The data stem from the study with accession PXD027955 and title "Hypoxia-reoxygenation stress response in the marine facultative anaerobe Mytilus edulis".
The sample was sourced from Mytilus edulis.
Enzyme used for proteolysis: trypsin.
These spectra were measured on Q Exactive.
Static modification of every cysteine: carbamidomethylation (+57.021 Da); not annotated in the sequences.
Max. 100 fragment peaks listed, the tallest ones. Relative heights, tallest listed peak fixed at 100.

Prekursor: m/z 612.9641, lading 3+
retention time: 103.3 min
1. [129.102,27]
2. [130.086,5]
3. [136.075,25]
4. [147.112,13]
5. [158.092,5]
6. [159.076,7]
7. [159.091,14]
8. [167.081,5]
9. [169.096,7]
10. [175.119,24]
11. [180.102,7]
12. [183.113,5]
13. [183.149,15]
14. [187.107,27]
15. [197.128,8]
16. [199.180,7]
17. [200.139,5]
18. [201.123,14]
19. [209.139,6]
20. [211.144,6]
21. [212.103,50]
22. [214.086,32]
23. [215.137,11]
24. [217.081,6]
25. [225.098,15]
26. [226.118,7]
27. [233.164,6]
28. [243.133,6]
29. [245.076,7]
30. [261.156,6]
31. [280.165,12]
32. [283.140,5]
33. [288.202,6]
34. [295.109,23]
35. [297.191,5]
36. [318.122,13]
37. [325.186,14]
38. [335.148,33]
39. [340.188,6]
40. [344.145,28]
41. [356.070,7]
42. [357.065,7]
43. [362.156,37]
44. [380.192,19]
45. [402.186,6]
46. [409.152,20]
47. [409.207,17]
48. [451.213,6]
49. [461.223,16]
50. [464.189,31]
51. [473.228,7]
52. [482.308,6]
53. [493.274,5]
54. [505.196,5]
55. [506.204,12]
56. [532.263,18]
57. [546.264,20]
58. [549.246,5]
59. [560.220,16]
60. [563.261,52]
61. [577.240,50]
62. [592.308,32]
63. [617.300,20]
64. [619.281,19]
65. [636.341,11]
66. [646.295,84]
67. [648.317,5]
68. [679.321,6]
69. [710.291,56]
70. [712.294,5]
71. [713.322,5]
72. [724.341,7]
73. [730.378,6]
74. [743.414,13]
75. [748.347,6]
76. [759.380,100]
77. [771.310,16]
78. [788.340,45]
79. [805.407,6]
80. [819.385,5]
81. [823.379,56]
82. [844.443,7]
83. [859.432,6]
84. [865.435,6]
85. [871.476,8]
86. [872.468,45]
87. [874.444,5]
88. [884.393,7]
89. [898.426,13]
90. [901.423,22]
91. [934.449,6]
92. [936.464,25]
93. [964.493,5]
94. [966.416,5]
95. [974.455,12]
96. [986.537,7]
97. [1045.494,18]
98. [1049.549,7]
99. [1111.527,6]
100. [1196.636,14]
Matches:
  FM[Oxidation]NPAPNILIM[Oxidation]VECR (confidence 99%)
Modified residues: oxidation on M2 and oxidation on M11
Molecular formula: C79H129N21O23S3
Monoisotopic mass: 1835.8732 Da
Backbone bonds with an ion: 12 of 14
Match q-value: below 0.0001
Protein match: ATP1B (MEDL_16794, A0A8S3R2X9)
Order not shown by the fragments: F1-M2, P6-N7
Assigned peaks:
175.119 → y1
335.148 → y2
464.189 → y3
563.261 → y4
710.291 → y5
823.379 → y6
936.464 → y7
1049.549 → y8
295.109 → b2
409.152 → b3
506.204 → b4
577.240 → b5
788.340 → b7
901.423 → b8
158.092 → y1-NH3
318.122 → y2-NH3
646.295 → y5-CH4SO
759.380 → y6-CH4SO
872.468 → y7-CH4SO
1196.636 → y10-CH4SO
560.220 → b5-NH3
724.341 → b7-CH4SO
771.310 → b7-NH3
884.393 → b8-NH3
549.246 → a5
283.140 → internal-NPA
325.186 → internal-PNI
380.192 → internal-NPAP
493.274 → internal-PAPNI